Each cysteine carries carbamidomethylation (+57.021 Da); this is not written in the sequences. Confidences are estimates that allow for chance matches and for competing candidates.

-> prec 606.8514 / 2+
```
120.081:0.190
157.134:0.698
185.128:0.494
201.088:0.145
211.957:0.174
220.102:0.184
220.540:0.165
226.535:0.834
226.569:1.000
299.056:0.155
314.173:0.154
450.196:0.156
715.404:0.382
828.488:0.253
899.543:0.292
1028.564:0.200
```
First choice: ALEAINAGVNLK
Reliability: highly likely
Mods: none | Calculated monoisotopic mass: 1211.6874 Da | Precursor mass error: +0.7 ppm | Share of listed intensity explained: 48% | Backbone bonds with an ion: 4 of 11 | Taxon: Fervidobacterium gondwanense | Residues the ladder does not order: A1-L2, N6-K12
Matched peaks: a2 = 157.134; b2 = 185.128; int. EA = 201.088; b3 = 314.173; y7 = 715.404; y8 = 828.488; y9 = 899.543; y10 = 1028.564

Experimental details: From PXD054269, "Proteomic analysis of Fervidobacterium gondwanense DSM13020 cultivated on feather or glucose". This one is from Fervidobacterium gondwanense DSM 13020. Recorded for this sample: strain: DSM 13020; genome: CP126501. Proteolysis was carried out with trypsin. The mass spectrometer was Orbitrap Exploris 480.